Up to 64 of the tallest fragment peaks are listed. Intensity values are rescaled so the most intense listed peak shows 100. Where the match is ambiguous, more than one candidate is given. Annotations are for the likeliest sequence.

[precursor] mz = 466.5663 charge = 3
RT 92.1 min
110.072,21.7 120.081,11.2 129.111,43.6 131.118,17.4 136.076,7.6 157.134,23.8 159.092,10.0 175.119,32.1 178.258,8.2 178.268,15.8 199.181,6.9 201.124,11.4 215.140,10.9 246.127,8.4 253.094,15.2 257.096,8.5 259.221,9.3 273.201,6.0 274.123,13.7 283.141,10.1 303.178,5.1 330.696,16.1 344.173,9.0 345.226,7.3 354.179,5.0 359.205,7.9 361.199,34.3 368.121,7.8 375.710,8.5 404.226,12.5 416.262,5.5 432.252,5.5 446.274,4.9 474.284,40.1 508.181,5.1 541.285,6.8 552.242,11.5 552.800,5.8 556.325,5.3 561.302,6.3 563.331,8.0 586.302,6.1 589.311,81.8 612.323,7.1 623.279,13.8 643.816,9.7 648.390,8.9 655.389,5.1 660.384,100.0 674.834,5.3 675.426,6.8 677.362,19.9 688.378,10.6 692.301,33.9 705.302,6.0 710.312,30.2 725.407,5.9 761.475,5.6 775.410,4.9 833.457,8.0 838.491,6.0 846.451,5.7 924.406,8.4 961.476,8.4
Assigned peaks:
ion	m/z
imm. H	110.07
a2+	157.13
imm. W	159.09
y1+	175.12
int(DH)	253.09
y2-NH3+	344.17
y2+	361.20
int(DHD)	368.12
y3+	474.28
b5+	552.24
y4+	589.31
b6+	623.28
y5+	688.38
b7-H2O+	692.30
b7+	710.31
y6+	775.41
y7+	846.45
b9+	924.41
y8+	961.48
Match: AIDHDASVDLWR
Certainty: 99%
Modifications: none | Calculated monoisotopic mass: 1396.6735 Da | Explained intensity: 44% | Backbone bonds with an ion: 8 of 11 | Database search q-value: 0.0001 | Protein match: Hypothetical conserved protein (RHE_CH02340, Q2K7R6) | Organism: Rhizobium etli | Precursor neutral mass: 1396.677 Da | Order not shown by the fragments: A1-H4

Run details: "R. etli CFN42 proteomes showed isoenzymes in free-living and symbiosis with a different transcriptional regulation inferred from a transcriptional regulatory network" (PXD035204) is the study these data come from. The material is from Rhizobium etli CFN 42. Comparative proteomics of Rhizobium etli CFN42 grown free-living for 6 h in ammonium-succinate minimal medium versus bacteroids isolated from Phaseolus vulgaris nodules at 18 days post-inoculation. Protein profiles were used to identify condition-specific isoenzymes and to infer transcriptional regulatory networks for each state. Digestion was done with trypsin. Note that the data were acquired on LTQ with HCD fragmentation.